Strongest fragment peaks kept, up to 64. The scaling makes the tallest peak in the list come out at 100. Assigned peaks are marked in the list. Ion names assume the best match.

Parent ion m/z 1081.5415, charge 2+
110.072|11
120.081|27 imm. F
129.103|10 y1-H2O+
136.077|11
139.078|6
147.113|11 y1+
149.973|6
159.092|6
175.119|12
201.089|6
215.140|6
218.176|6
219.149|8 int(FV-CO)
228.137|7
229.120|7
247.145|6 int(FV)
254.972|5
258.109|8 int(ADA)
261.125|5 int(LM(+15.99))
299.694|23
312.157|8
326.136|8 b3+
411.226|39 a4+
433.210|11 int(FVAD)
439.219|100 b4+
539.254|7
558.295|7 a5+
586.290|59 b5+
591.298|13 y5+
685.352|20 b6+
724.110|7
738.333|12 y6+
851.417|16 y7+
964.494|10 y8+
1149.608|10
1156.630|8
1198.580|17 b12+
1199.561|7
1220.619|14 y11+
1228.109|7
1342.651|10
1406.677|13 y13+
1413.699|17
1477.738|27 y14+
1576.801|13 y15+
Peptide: (-17.03)-QDVIFVADAANAILM(+15.99)SLEDK
Confidence: almost certain
Alternative assignments: none in contention
Mods: cyclisation to pyroglutamate on the N-terminus and oxidation on M15 | Mass error: +3.3 ppm | Intensity explained: 71% | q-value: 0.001 | Source protein: HEAT repeat-containing protein 6 (HEATR6, Q6AI08) | Organism: Homo sapiens | Precursor neutral mass: 2161.068 Da

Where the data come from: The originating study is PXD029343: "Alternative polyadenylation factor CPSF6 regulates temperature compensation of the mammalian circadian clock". Organism of origin: Homo sapiens. Experimental condition: strain: U-2 OS; material: cells. Proteolysis was carried out with trypsin. The instrument in this experiment was Q Exactive HF; ions were fragmented by HCD.